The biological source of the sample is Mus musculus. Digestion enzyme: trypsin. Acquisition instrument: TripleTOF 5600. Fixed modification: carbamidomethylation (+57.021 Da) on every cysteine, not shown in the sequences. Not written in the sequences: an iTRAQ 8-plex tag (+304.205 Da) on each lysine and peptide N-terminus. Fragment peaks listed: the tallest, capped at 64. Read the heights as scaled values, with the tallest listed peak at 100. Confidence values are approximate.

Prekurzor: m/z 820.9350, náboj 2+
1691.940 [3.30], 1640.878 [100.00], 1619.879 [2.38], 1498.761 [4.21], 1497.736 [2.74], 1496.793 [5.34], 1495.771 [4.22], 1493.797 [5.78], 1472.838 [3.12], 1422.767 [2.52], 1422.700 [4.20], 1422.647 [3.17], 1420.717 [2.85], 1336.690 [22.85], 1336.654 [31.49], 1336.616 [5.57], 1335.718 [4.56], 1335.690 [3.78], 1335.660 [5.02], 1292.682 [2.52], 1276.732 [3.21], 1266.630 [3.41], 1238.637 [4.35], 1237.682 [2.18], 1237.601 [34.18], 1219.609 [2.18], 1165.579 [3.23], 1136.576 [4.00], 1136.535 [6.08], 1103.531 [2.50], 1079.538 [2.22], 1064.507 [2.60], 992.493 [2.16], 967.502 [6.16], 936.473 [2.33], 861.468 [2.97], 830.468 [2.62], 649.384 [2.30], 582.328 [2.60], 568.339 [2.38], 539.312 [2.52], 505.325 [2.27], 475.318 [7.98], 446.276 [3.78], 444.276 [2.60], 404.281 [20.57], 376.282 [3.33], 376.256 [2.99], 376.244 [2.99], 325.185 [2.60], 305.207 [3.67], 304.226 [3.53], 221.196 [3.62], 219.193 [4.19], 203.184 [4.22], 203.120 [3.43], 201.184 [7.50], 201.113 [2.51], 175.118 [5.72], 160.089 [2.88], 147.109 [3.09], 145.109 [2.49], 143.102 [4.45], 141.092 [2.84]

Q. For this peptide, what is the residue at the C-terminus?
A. R (arginine).

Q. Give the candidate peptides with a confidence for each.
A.
1. VTGSMNMLNLTR, probability 99%

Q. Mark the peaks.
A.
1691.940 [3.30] [none], 1640.878 [100.00] [prec], 1619.879 [2.38] [none], 1498.761 [4.21] [none], 1497.736 [2.74] [none], 1496.793 [5.34] [none], 1495.771 [4.22] [none], 1493.797 [5.78] [none], 1472.838 [3.12] [none], 1422.767 [2.52] [none], 1422.700 [4.20] [none], 1422.647 [3.17] [none], 1420.717 [2.85] [none], 1336.690 [22.85] [none], 1336.654 [31.49] [none], 1336.616 [5.57] [none], 1335.718 [4.56] [none], 1335.690 [3.78] [none], 1335.660 [5.02] [none], 1292.682 [2.52] [none], 1276.732 [3.21] [none], 1266.630 [3.41] [none], 1238.637 [4.35] [none], 1237.682 [2.18] [none], 1237.601 [34.18] [y11], 1219.609 [2.18] [y11-H2O], 1165.579 [3.23] [none], 1136.576 [4.00] [none], 1136.535 [6.08] [y10], 1103.531 [2.50] [none], 1079.538 [2.22] [y9], 1064.507 [2.60] [none], 992.493 [2.16] [y8], 967.502 [6.16] [none], 936.473 [2.33] [none], 861.468 [2.97] [y7], 830.468 [2.62] [none], 649.384 [2.30] [b4], 582.328 [2.60] [none], 568.339 [2.38] [none], 539.312 [2.52] [none], 505.325 [2.27] [b2], 475.318 [7.98] [none], 446.276 [3.78] [none], 444.276 [2.60] [none], 404.281 [20.57] [b1], 376.282 [3.33] [a1], 376.256 [2.99] [none], 376.244 [2.99] [none], 325.185 [2.60] [none], 305.207 [3.67] [none], 304.226 [3.53] [none], 221.196 [3.62] [none], 219.193 [4.19] [none], 203.184 [4.22] [none], 203.120 [3.43] [none], 201.184 [7.50] [none], 201.113 [2.51] [none], 175.118 [5.72] [y1], 160.089 [2.88] [none], 147.109 [3.09] [none], 145.109 [2.49] [none], 143.102 [4.45] [none], 141.092 [2.84] [none]

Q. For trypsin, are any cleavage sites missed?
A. None.

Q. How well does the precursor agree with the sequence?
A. Theory gives m/z 820.9419; the error is then -8.4 ppm.

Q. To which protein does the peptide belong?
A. Small ribosomal subunit protein uS5m (Mrps5, Q99N87), residues 338 to 349.

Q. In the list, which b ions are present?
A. b1, b2 and b4.